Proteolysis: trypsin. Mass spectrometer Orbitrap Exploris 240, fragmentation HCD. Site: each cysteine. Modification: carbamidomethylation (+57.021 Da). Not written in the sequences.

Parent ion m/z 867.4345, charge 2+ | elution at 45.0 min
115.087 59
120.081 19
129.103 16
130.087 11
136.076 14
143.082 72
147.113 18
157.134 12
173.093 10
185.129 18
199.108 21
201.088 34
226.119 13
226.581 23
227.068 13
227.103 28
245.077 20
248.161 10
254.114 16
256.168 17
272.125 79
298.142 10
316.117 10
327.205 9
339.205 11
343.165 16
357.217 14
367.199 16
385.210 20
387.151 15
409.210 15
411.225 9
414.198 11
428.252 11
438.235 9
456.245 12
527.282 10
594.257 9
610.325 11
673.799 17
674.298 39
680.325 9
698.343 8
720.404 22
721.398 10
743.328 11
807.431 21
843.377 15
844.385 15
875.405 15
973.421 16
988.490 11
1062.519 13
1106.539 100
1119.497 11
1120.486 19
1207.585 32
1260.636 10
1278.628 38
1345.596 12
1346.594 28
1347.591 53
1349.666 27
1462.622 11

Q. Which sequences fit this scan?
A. EAALAATPSDSPTIFDK 99%

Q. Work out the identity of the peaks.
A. int(AA-CO) (115.087); F immonium (120.081); y1-H2O (129.103); y1-NH3 (130.087); int(AA) (143.082); y1 (147.113); int(AL-CO) (157.134); a2 (173.093); int(AL) (185.129); int(TP) (199.108); b2 (201.088); b3-H2O (254.114); int(AAL) (256.168); b3 (272.125); int(AALA) (327.205); a4 (357.217); b4-H2O (367.199); b4 (385.210); int(PSDS) (387.151); y3 (409.210); a5 (428.252); b5-H2O (438.235); b5 (456.245); b6 (527.282); b7-H2O (610.325); y6 (720.404); y7 (807.431); y10 (1106.539); y11 (1207.585); y12 (1278.628); y13 (1349.666)

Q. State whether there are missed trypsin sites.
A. It has none.